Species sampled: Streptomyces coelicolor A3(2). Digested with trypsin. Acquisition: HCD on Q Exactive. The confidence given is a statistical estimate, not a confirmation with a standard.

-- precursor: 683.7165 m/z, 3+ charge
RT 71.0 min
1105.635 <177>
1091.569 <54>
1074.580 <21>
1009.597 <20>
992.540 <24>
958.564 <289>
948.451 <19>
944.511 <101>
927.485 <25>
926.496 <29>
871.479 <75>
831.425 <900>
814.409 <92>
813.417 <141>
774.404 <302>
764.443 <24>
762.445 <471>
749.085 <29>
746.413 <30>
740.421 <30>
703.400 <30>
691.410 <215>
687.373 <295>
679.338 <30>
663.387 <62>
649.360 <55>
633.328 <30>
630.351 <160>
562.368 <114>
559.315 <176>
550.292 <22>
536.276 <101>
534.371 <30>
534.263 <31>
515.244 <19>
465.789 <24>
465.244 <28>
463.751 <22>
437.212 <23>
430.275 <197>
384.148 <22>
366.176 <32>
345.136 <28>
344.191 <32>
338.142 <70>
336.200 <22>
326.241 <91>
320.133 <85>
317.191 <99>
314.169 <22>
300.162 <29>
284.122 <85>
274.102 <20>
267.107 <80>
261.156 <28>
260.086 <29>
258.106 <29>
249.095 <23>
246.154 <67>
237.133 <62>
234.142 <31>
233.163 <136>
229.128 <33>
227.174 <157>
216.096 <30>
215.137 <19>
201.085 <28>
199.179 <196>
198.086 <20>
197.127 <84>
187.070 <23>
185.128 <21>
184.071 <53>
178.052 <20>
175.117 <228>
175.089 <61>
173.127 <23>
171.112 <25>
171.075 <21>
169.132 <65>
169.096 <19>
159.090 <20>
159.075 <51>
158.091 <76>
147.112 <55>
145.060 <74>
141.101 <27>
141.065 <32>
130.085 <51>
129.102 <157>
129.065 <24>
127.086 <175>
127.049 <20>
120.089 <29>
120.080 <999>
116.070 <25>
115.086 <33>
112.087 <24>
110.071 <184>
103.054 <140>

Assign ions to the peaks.
| m/z | ion |
|---|---|
| 175.117 | y1+ |
| 246.154 | y2+ |
| 317.191 | y3+ |
| 430.275 | y4+ |
| 559.315 | y5+ |
| 630.351 | y6+ |
| 687.373 | y7+ |
| 344.191 | y7++ |
| 774.404 | y8+ |
| 831.425 | y9+ |
| 944.511 | y10+ |
| 1091.569 | y11+ |
| 227.174 | b2+ |
| 326.241 | b3+ |
| 562.368 | b5+ |
| 691.410 | b6+ |
| 762.445 | b7+ |
| 958.564 | b9+ |
| 1105.635 | b10+ |
| 158.091 | y1-NH3+ |
| 229.128 | y2-NH3+ |
| 300.162 | y3-NH3+ |
| 813.417 | y9-H2O+ |
| 926.496 | y10-H2O+ |
| 927.485 | y10-NH3+ |
| 463.751 | y10-H2O++ |
| 199.179 | a2+ |
| 534.371 | a5+ |
| 127.049 | internal GS-H2O |
| 129.065 | internal GA |
| 141.101 | internal AP-CO |
| 145.060 | internal GS |
| 169.096 | internal AP |
| 169.132 | internal PV-CO |
| 171.112 | internal LG |
| 185.128 | internal IA |
| 197.127 | internal PV |
| 198.086 | internal SGA-H2O |
| 201.085 | internal EA |
| 216.096 | internal SGA |
| 233.163 | internal FL-CO |
| 237.133 | internal VH |
| 249.095 | internal HE-H2O |
| 258.106 | internal GAE |
| 261.156 | internal FL |
| 267.107 | internal HE |
| 314.169 | internal AEI |
| 320.133 | internal HEA-H2O |
| 336.200 | internal VVH |
| 338.142 | internal HEA |
| 345.136 | internal SGAE |
| 366.176 | internal VHE |
| 437.212 | internal VHEA |
| 465.244 | internal VVHE |
| 110.071 | H immonium |
| 112.087 | R-NH3 immonium |
| 120.080 | F immonium |

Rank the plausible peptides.
LIVVHEAPVFLGSGAEIAAR
Estimated confidence: 99%
Close rivals: -